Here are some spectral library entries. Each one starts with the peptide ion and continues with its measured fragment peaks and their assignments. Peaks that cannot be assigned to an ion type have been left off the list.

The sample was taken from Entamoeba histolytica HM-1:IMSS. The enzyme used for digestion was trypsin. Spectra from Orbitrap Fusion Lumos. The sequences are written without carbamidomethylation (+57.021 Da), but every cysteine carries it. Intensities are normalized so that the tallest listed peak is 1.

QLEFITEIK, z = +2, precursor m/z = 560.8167
- 120.081 [0.93] "imm F"
- 129.102 [0.58] "y1-H2O"
- 130.086 [0.40] "y1-NH3"
- 147.113 [1.00] "y1"
- 214.155 [0.74] "a2"
- 224.139 [0.31] "b2-H2O"
- 225.123 [0.40] "b2-NH3"
- 260.197 [0.98] "y2"
- 354.165 [0.36] "b3-NH3"
- 490.288 [0.93] "y4"
- 551.810 [0.61] "precursor-H2O++"
- 603.368 [0.74] "y5"
- 750.438 [0.67] "y6"
- 843.423 [0.36] "b7-H2O"
- 861.471 [0.22] "y7-H2O"
- 879.480 [0.62] "y7"
Certainty: 99%